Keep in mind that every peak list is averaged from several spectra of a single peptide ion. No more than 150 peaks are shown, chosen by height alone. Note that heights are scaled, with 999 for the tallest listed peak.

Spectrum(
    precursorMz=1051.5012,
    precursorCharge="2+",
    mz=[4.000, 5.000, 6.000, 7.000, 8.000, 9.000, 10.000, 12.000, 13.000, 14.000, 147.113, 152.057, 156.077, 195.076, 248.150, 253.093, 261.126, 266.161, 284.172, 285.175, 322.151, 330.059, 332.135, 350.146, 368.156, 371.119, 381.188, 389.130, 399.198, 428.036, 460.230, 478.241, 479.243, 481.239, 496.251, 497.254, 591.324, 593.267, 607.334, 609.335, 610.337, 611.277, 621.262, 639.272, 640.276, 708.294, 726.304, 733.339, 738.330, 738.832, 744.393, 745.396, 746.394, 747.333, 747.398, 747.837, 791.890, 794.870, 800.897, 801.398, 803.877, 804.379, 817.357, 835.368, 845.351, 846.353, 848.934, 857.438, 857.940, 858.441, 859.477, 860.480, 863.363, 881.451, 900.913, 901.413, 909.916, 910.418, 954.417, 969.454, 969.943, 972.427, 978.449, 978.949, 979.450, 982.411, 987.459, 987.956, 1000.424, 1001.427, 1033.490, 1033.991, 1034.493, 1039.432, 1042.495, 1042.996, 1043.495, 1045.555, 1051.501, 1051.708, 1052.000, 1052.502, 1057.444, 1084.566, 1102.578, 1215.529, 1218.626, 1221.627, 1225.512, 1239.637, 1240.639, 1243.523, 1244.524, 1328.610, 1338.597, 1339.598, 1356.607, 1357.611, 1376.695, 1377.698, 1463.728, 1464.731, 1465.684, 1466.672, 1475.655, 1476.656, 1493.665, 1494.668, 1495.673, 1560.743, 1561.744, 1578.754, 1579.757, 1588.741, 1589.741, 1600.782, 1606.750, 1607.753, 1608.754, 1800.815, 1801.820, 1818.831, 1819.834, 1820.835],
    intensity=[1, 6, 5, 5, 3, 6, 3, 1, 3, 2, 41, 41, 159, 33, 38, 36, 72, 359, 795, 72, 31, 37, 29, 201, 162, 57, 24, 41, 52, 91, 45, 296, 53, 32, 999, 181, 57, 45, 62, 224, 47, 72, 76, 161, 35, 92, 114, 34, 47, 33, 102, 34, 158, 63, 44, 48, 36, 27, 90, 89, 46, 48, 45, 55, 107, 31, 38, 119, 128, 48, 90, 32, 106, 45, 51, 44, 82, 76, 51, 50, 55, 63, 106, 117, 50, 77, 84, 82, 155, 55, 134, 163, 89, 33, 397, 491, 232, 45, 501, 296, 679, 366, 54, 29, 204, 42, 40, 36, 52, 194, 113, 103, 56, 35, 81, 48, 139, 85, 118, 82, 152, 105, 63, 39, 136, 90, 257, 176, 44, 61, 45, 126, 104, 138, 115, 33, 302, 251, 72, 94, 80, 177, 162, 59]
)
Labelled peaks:
147.113	y(1)+ +K
284.172	y(2)+ +H
399.198	y(3)+ +D
496.251	y(4)+ +P
609.335	y(5)+ +L
746.394	y(6)+ +H
859.477	y(7)+ +L
1045.555	y(8)+ +W
1102.578	y(9)+ +G
1239.637	y(10)+ +H
1376.695	y(11)+ +H
1463.728	y(12)+ +S
1600.782	y(13)+ +H
800.897	y(13)++
857.438	y(14)++ +I
389.130	b(4)+
639.272	b(6)+ +IH
726.304	b(7)+ +S
863.363	b(8)+ +H
1000.424	b(9)+ +H
1057.444	b(10)+ +G
1243.523	b(11)+ +W
1356.607	b(12)+ +L
1493.665	b(13)+ +H
747.333	b(13)++
1606.750	b(14)+ +L
803.877	b(14)++
1818.831	b(16)+ +PD
909.916	b(16)++
978.449	b(17)++ +H
266.161	y(2)-H2O+
381.188	y(3)-H2O+
478.241	y(4)-H2O+
591.324	y(5)-H2O+
1084.566	y(9)-H2O+
1221.627	y(10)-H2O+
791.890	y(13)-H2O++
371.119	b(4)-H2O+
621.262	b(6)-H2O+
708.294	b(7)-H2O+
845.351	b(8)-H2O+
982.411	b(9)-H2O+
1039.432	b(10)-H2O+
1225.512	b(11)-H2O+
1338.597	b(12)-H2O+
1475.655	b(13)-H2O+
738.330	b(13)-H2O++
1588.741	b(14)-H2O+
794.870	b(14)-H2O++
1800.815	b(16)-H2O+
900.913	b(16)-H2O++
611.277	a(6)+
835.368	a(8)+
972.427	a(9)+
1215.529	a(11)+
1328.610	a(12)+
1465.684	a(13)+
1578.754	a(14)+
1042.495	p-H2O++
1051.501	p++
253.093	internal-DH
350.146	internal-PDH
285.175	y(2)+ isotope
479.243	y(4)-H2O+ isotope
497.254	y(4)+ isotope
610.337	y(5)+ isotope
640.276	b(6)+ isotope
738.832	b(13)-H2O++ isotope
747.398	y(6)+ isotope
747.837	b(13)++ isotope
801.398	y(13)++ isotope
804.379	b(14)++ isotope
846.353	b(8)-H2O+ isotope
857.940	y(14)++ isotope
858.441	y(14)++ 2nd isotope
860.480	y(7)+ isotope
901.413	b(16)-H2O++ isotope
910.418	b(16)++ isotope
978.949	b(17)++ isotope
979.450	b(17)++ 2nd isotope
1001.427	b(9)+ isotope
1042.996	p-H2O++ isotope
1043.495	p-H2O++ 2nd isotope
1052.000	p++ isotope
1052.502	p++ 2nd isotope
1240.639	y(10)+ isotope
1244.524	b(11)+ isotope
1339.598	b(12)-H2O+ isotope
1357.611	b(12)+ isotope
1377.698	y(11)+ isotope
1464.731	y(12)+ isotope
1466.672	a(13)+ isotope
1476.656	b(13)-H2O+ isotope
1494.668	b(13)+ isotope
1495.673	b(13)+ 2nd isotope
1579.757	a(14)+ isotope
1589.741	b(14)-H2O+ isotope
1607.753	b(14)+ isotope
1608.754	b(14)+ 2nd isotope
1801.820	b(16)-H2O+ isotope
1819.834	b(16)+ isotope
1820.835	b(16)+ 2nd isotope
Proposed peptide: ESGDIHSHHGWLHLPDHK
Probability: 99%
Lower-ranked matches: none found
Modifications: none
Theoretical neutral mass: 2100.9878 Da
Bonds covered: 14 of 17
From protein: Selenocysteine-specific elongation factor (selB, P14081)
Location: 467-484
Residues whose order the peaks leave open: E1-D4

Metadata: The sample was obtained from Escherichia coli. Peptide fragmentation: HCD.